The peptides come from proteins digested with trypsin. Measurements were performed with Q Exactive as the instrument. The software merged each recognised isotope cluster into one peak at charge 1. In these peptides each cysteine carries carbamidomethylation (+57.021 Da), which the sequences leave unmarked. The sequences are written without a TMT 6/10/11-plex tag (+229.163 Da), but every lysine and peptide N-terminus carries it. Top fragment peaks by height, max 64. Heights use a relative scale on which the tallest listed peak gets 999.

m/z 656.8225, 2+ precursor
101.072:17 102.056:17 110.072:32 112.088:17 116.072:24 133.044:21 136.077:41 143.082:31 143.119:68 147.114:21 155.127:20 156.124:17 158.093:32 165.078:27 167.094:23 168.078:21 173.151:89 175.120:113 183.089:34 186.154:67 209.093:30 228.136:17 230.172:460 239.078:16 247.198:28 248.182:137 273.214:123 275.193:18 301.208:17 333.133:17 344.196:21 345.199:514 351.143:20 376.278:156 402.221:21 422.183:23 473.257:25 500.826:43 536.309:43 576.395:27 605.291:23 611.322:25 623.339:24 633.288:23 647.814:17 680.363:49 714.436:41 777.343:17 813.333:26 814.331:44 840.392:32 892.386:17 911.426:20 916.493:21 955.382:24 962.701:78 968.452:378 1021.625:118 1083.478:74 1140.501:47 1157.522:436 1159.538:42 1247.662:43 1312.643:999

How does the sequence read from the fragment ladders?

Given a precursor m/z of 656.8225 and a charge of 2+, the neutral mass equals 1311.630 Da.

The y ladder begins at 19.018 (water plus a proton) and is read from the C-terminus:
y1 376.278: +357.260 = K(+229.16)
y2 536.309: +160.031 = C(+57.02)
y3 623.339: +87.030 = S
y4 680.363: +57.024 = G
y5 840.392: +160.029 = C(+57.02)
y6 911.426: +71.034 = A
y7 968.452: +57.026 = G
From the last y ion to the intact peptide (MH+): 344.19 = perhaps D, after taking off the terminal +229.16

Stepping through the b ions from the N-terminus, beginning from a proton (1.007):
b1 345.199: +344.192 = perhaps D, after taking off the terminal +229.16
b2 402.221: +57.022 = G
b3 473.257: +71.036 = A
b4 633.288: +160.031 = C(+57.02)
b6 777.343: +144.055 = possibly G + S (order not shown)
Delta mass, final b ion to full peptide (MH+ minus water): 517.28 = possibly C(+57.02) + K(+229.16) (order not shown)

Together the steps give <gap 344.192>GACGSCK, with each open stretch written as its mass.

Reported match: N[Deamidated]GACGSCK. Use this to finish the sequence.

- [TMT6plex]-N[Deamidated]: calculated 344.190, observed 344.192
The peptide's calculated mass is 1311.632 Da.

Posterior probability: 99%
Labelled peaks: 133.044 = immonium C(cam), 230.172 = whole tag, 345.199 = b1, 376.278 = y1, 402.221 = b2, 473.257 = b3, 536.309 = y2, 605.291 = a4, 623.339 = y3, 633.288 = b4, 647.814 = p-H2O²⁺, 680.363 = y4, 777.343 = b6, 840.392 = y5, 911.426 = y6, 968.452 = y7, 1312.643 = p